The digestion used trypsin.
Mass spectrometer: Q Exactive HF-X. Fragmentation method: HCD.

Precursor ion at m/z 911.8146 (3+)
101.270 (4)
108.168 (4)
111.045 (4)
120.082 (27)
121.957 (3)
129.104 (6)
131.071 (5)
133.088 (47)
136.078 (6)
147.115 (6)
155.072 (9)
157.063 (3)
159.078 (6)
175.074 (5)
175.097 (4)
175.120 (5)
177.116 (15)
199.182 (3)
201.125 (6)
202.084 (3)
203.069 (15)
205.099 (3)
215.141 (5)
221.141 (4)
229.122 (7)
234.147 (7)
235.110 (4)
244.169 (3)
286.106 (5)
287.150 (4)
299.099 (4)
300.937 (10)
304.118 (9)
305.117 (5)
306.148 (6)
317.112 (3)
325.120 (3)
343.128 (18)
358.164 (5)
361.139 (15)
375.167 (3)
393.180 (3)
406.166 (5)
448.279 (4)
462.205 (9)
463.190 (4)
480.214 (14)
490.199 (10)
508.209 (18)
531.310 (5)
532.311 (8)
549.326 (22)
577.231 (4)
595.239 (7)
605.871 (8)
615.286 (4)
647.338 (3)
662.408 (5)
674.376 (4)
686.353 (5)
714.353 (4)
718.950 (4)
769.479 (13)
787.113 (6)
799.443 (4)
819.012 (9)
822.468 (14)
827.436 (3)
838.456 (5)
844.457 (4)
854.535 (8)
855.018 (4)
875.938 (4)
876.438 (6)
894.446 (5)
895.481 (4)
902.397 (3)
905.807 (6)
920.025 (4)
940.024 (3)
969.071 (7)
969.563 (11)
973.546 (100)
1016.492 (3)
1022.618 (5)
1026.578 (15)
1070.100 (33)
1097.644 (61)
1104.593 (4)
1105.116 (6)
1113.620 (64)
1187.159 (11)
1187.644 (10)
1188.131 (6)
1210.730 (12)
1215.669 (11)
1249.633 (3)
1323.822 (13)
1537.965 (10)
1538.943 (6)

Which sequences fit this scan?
{"SDTGFSSDDNAVTILIPGRLPETLSK": "99%"}

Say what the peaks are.
imm(F) 120.082, y1-H2O+ 129.104, y1+ 147.115, TG internal 159.078, a2+ 175.074, VT internal 201.125, b2+ 203.069, GF internal 205.099, TI internal 215.141, y2+ 234.147, FS internal 235.110, b3-H2O+ 286.106, b3+ 304.118, TGF internal 306.148, b4-H2O+ 343.128, b4+ 361.139, TGFS internal 393.180, y4+ 448.279, a5+ 480.214, b5-H2O+ 490.199, b5+ 508.209, y10++ 549.326, b6-H2O+ 577.231, b6+ 595.239, y11++ 605.871, y12++ 662.408, y6+ 674.376, y13++ 718.950, y14++ 769.479, y15++ 819.012, y24+++ 844.457, y16++ 854.535, prec-H2O+++ 905.807, y18++ 969.071, y19++ 1026.578, y20++ 1070.100, y10+ 1097.644, y21-NH3++ 1105.116, y21++ 1113.620, y22++ 1187.159, y11+ 1210.730, y23++ 1215.669, y12+ 1323.822, y14+ 1537.965